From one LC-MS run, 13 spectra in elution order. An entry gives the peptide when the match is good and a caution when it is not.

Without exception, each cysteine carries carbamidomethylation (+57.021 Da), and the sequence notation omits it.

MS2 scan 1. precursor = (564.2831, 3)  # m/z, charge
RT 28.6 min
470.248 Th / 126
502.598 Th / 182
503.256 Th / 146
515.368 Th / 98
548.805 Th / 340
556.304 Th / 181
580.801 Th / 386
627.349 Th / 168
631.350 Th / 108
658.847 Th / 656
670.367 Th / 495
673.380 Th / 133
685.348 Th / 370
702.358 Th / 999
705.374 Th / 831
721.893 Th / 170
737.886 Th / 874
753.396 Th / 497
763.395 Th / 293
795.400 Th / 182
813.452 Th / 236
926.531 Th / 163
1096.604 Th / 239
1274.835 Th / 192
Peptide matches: {"TDASGVSM[Oxidation]LKEHLMR": "secure, 99%"}
Species: Arabidopsis thaliana | Order taken from the database: G5-V6, S7-M8, H12-R15
Peak annotations:
y9-CH4SO++	548.805
y4	556.304
y9++	580.801
y11++	658.847
y12-CH4SO++	670.367
y5	685.348
y12++	702.358
y13++	737.886
y14-CH4SO++	763.395
y14++	795.400
y6	813.452
y7	926.531
y9-CH4SO	1096.604

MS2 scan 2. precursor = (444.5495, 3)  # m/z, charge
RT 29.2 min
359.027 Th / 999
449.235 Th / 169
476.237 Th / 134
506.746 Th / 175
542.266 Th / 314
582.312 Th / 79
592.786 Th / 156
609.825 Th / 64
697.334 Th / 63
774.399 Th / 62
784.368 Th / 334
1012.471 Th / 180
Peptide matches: {"FTADLSDKFCK": "secure, 99%"}
Order taken from the database: K8-K11
Peak annotations:
y7++	449.235
y8++	506.746
y9++	542.266
y4	582.312
y10++	592.786
y5	697.334
y6	784.368
y8	1012.471

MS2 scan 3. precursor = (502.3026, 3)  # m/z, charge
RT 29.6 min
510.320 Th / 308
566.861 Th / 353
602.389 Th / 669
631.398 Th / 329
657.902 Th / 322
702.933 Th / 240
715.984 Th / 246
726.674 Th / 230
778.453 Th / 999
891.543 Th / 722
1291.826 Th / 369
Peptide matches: {"TAEAIKLFGGKITR": "probable, 90%"}
Order taken from the database: T1-E3, G9-R14
Peak annotations:
y9++	510.320
y10++	566.861
y11++	602.389
y6	631.398
y12-H2O++	657.902
y7	778.453
y8	891.543

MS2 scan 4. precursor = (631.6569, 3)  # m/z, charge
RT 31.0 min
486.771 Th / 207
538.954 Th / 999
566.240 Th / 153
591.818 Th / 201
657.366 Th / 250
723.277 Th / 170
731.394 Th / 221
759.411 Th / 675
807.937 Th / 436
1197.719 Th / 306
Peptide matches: {"YDPGFLIDKAHTATTSR": "probable, 90%"}
Order taken from the database: Y1-D2, G4-F5, L6-D8, K9-R17
Peak annotations:
y9++	486.771
y15+++	538.954
y11-H2O++	591.818
y12++	657.366
y14++	759.411
y15++	807.937

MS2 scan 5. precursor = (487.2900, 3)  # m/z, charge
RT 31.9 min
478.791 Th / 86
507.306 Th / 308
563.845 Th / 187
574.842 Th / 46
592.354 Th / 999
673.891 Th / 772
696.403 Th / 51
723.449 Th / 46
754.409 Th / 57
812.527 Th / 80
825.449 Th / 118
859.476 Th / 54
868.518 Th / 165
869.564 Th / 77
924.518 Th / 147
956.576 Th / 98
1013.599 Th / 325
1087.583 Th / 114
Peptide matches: {"IYGLGSGPKVEVLK": "probable, 90%"}
Species: Arabidopsis thaliana | Order taken from the database: S6-G7, P8-K14
Peak annotations:
y9++	478.791
y10++	507.306
y11++	563.845
y12++	592.354
y13++	673.891
y7	812.527
y9	956.576
y10	1013.599

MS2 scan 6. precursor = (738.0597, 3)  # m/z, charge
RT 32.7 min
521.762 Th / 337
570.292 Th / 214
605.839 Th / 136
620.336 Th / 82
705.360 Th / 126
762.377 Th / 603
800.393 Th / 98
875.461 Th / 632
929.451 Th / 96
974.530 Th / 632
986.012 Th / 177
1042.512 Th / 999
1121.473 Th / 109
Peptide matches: {"IETEGRELNPVVLGTSNDLR": "probable, 90%"}
Order taken from the database: I1-N9, T15-R20
Peak annotations:
b9++	521.762
b10++	570.292
y6	705.360
y7	762.377
y8	875.461
y9	974.530
b9	1042.512

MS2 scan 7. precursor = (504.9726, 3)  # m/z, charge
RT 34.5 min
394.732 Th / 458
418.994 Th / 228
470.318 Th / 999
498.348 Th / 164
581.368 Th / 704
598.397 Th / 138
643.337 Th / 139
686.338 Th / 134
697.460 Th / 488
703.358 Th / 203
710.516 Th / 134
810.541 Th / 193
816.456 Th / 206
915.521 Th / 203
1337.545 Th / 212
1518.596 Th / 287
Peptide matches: {"KKMWELVQPLLK": "probable, 90%"}
Species: Arabidopsis thaliana | Order taken from the database: K1-E5, Q8-K12
Peak annotations:
y5-NH3	581.368
y5	598.397
b5-NH3	686.338
y6	697.460
b5	703.358
y7	810.541
b6	816.456
b7	915.521

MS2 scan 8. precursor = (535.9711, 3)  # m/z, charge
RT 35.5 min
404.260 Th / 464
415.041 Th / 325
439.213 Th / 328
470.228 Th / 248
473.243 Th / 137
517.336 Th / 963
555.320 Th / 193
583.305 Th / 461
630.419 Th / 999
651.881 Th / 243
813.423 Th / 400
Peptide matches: {"[Gln->pyro-Glu]-QKTELFM[Oxidation]VLIEKK": "probable, 90%"}
Order taken from the database: Q1-E4, F6-M7, I10-K13
Peak annotations:
b7++	439.213
b4	470.228
y4	517.336
b5	583.305
y5	630.419

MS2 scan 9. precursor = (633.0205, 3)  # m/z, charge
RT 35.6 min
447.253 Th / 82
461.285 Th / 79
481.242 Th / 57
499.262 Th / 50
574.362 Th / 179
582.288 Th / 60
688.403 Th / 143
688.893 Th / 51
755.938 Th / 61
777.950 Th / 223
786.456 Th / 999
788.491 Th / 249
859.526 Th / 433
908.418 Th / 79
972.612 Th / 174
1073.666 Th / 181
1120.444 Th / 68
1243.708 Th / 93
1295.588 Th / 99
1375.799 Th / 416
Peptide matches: {"GGPNPVSNTTLATILDKAK": "probable, 90%"}
Order taken from the database: G1-N4, P5-V6, S7-T9, T13-I14, L15-K19
Peak annotations:
y5	574.362
y13++	688.403
y15-NH3++	777.950
y15++	786.456
y7	788.491
y8	859.526
b10-NH3	908.418
y9	972.612
y10	1073.666
y13	1375.799

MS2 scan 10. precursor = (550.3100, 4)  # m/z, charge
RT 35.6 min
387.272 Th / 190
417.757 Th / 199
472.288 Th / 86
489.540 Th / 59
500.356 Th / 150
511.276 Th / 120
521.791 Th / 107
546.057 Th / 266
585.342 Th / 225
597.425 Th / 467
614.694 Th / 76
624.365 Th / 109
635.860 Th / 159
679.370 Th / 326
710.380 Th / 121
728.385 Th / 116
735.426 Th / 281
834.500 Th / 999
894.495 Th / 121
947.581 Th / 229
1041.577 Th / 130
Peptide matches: {"EDIKELLSTKFCHPILVR": "probable, 90%"}
Order taken from the database: E1-L6, C12-P14, L16-R18
Peak annotations:
y3	387.272
y4	500.356
precursor-NH3++++	546.057
y9++	585.342
y10++	635.860
y11++	679.370
b6-H2O	710.380
b6	728.385
y7	894.495
y8	1041.577

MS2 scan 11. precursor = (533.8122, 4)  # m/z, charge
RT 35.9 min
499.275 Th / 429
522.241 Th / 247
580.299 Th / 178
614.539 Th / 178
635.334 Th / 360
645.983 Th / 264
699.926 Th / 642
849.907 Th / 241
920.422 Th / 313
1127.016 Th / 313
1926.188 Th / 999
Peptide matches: {"HAANAGLVNALNLIKDIKEK": "uncertain, 60%"}
Peak annotations:
b6	522.241
b7	635.334
y12++	699.926

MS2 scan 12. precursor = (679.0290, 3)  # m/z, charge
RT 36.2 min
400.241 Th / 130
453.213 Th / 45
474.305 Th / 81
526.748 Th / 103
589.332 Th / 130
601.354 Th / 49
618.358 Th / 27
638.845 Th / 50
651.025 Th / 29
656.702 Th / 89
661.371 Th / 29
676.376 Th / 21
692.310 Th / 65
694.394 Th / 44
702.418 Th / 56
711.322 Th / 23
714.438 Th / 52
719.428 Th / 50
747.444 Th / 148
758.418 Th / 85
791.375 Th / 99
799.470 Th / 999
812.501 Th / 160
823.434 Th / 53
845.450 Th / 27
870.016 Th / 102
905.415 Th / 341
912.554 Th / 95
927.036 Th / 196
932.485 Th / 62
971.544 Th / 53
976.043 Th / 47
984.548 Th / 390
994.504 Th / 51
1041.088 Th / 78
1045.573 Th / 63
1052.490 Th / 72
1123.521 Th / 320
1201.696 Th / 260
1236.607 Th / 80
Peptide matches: {"KGSGMSSGVNFAIPIDTVVR": "probable, 90%"}
Order taken from the database: K1-G8, T17-R20
Peak annotations:
y7++	400.241
b10++	453.213
y4	474.305
b11++	526.748
y5	589.332
b8	692.310
y6	702.418
b9	791.375
y7	799.470
b10	905.415
y8	912.554
b11	1052.490
b12	1123.521
b13	1236.607

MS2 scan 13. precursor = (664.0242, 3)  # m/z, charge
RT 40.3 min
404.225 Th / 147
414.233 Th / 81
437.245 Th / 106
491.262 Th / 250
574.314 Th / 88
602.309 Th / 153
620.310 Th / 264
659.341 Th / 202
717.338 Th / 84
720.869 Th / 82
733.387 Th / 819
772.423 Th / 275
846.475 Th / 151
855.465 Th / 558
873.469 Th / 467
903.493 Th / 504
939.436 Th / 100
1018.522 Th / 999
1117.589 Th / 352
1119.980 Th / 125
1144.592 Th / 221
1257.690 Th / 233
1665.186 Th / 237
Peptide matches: {"KSSVAEGLTVDGILESWAK": "secure, 99%"}
Species: Arabidopsis thaliana | Order taken from the database: K1-E6, W17-K19
Peak annotations:
y3	404.225
b9++	437.245
y4	491.262
b6	602.309
y5	620.310
b7	659.341
y6	733.387
b8	772.423
y7	846.475
b9-H2O	855.465
b9	873.469
y8	903.493
y9	1018.522
y10	1117.589
b12	1144.592
b13	1257.690

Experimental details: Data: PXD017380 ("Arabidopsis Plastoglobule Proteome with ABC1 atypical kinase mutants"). The analysed material came from Arabidopsis thaliana. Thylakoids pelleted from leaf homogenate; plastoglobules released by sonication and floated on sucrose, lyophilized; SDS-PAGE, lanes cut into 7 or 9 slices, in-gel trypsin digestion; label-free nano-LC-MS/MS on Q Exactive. The protease used was trypsin. The instrument in this experiment was Q Exactive.